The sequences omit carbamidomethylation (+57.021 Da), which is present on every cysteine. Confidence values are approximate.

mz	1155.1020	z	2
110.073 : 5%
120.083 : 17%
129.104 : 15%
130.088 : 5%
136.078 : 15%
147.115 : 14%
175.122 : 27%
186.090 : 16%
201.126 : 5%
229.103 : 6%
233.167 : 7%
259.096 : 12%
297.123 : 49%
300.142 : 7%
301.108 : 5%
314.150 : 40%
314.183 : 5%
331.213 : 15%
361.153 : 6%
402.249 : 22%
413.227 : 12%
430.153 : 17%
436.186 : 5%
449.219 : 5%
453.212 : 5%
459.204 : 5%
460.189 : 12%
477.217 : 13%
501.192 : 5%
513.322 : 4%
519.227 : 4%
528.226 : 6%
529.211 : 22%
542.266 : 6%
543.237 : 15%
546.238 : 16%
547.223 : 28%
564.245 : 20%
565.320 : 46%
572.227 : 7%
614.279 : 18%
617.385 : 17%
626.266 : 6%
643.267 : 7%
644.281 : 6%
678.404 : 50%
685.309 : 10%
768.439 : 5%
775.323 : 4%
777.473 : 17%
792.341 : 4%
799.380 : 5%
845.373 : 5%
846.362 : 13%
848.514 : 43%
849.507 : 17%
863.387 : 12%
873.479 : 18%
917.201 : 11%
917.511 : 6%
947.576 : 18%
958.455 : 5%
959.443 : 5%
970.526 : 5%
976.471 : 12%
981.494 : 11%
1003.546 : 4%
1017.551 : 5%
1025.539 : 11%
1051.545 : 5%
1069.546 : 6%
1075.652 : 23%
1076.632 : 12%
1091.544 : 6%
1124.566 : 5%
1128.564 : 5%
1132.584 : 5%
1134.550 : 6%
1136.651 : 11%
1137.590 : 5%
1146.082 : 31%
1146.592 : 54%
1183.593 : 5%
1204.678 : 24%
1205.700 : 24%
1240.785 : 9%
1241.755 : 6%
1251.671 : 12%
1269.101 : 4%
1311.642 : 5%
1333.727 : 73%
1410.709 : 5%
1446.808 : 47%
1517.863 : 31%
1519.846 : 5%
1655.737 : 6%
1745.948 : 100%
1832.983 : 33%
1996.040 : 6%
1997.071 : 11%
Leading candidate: QGQYSPMAIEEQVAVIYAGVR
Reliability: fairly high, 90%
Modifications: none
Elemental formula: C102H161N27O32S
Calculated monoisotopic mass: 2308.1522 Da
Precursor mass error: +16.1 ppm
Explained intensity: 69%
Residues whose order the peaks leave open: Q1-G2, P6-M7, G19-V20
Fragment annotation: immonium Y (136.08) | y1 (175.12) | b2 (186.09) | int(PM) (229.10) | int(EE) (259.10) | b3-NH3 (297.12) | int(PMA) (300.14) | b3 (314.15) | y3-NH3 (314.18) | y3 (331.21) | y4 (402.25) | int(PMAI) (413.23) | int(GQYS) (436.19) | a4 (449.22) | b4-H2O (459.20) | b4-NH3 (460.19) | b4 (477.22) | b5-H2O (546.24) | b5-NH3 (547.22) | b5 (564.25) | y5 (565.32) | b6-NH3 (644.28) | y6 (678.40) | b7-NH3 (775.32) | y7 (777.47) | b7 (792.34) | b8-H2O (845.37) | b8-NH3 (846.36) | y8 (848.51) | b8 (863.39) | y16++ (873.48) | y9 (947.58) | b9-H2O (958.46) | b9-NH3 (959.44) | b9 (976.47) | y10 (1075.65) | precursor-H2O++ (1146.08) | precursor-NH3++ (1146.59) | y11 (1204.68) | y12 (1333.73) | y13 (1446.81) | y14 (1517.86) | y16 (1745.95) | y17 (1832.98) | y18 (1996.04)

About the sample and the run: organism=Homo sapiens. For digestion, trypsin was used. Fragmentation technique: HCD.